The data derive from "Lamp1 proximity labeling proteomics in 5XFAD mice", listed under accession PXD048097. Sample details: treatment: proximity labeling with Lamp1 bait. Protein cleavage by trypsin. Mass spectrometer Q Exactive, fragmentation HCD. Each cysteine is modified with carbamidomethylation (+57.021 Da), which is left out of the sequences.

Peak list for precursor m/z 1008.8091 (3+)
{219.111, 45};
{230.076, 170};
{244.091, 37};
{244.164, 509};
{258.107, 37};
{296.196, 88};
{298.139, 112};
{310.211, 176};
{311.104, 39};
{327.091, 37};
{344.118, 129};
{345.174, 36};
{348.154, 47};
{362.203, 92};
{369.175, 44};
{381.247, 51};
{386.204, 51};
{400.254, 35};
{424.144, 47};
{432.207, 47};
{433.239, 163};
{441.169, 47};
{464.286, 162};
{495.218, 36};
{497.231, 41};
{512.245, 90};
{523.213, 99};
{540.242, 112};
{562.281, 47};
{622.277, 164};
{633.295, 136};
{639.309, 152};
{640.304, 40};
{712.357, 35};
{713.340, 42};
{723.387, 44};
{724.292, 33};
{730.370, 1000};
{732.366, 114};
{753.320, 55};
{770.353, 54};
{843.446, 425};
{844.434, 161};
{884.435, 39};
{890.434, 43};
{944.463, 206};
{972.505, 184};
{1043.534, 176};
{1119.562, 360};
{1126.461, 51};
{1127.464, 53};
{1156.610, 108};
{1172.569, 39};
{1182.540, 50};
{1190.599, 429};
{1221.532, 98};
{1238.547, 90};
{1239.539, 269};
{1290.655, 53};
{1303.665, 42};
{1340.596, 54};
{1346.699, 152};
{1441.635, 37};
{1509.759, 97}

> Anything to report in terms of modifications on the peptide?
Yes, as follows: oxidation on M13.

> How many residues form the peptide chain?
It contains 27 residues.

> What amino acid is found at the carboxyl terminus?
Lysine, i.e. K.

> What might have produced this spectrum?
{"DNNPVVMLENELM(ox)YGVAFELPAEAQSK": "high"}

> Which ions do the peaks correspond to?
730.370,y7
1190.599,y11
843.446,y8
1119.562,y10
972.505,y9
230.076,b2
622.277,b6-NH3
433.239,y4
1346.699,y13
639.309,b6
344.118,b3
540.242,b5
298.139,int. PAE
523.213,b5-NH3
1509.759,y14
362.203,y3
512.245,a5
1238.547,b11-NH3
296.196,int. PVV
753.320,b7-NH3
770.353,b7
562.281,y5
348.154,int. AFE
424.144,b4-NH3
441.169,b4
219.111,int. AF
369.175,int. PAEA
713.340,y7-NH3
497.231,int. PAEAQ
311.104,int. M(ox)Y
244.091,int. EN
327.091,b3-NH3
345.174,y3-NH3
712.357,y7-H2O

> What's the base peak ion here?
What appears at m/z 730.370 is y7, namely the last 7 residues (PAEAQSK), charge 1+.

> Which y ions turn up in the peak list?
y3, y4, y5, y7, y8, y9, y10, y11, y13 and y14.

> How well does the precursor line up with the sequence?
Error -6.7 ppm vs. calculated m/z 1008.8158.